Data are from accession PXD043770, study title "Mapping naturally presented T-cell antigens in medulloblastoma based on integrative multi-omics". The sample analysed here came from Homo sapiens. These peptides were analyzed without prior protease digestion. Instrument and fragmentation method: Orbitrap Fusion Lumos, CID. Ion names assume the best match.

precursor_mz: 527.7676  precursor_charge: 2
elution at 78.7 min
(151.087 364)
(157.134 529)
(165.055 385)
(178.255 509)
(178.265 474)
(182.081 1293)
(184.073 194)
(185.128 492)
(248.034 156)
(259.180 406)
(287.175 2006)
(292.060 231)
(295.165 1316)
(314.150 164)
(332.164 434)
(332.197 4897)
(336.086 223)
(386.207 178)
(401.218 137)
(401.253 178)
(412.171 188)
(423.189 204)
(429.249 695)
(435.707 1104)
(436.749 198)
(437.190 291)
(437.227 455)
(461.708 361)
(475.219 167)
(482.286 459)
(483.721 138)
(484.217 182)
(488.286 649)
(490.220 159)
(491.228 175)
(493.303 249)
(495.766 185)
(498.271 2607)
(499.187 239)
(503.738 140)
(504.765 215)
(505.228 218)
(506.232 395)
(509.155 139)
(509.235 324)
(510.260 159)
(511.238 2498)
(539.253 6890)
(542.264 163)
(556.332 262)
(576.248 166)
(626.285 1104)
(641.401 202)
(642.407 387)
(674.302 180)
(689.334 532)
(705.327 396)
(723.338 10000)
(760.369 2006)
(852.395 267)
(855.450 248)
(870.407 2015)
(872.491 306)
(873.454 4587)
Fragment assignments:
- 182.081: y1
- 295.165: y2
- 539.253: y4
- 626.285: y5
- 723.338: y6
- 870.407: y7
- 185.128: b2
- 332.197: b3
- 429.249: b4
- 760.369: b7
- 873.454: b8
- 705.327: y6-H2O
- 852.395: y7-H2O
- 498.271: b5-H2O
- 855.450: b8-H2O
- 157.134: a2
- 401.253: a4
- 495.766: precursor-CH4SO++
- 542.264: internal PSPM(+15.99)L
Candidates:
#1 AIFPSPM(+15.99)LY 99%
Mods: oxidation on M7
Formula: C51H75N9O13S
Calculated mass: 1053.5205 Da
Mass error: +0.1 ppm
Bond coverage: 6 of 8
Protein's organism: Homo sapiens
Neutral mass: 1053.521 Da
Residues whose order the peaks leave open: A1-I2, P6-M7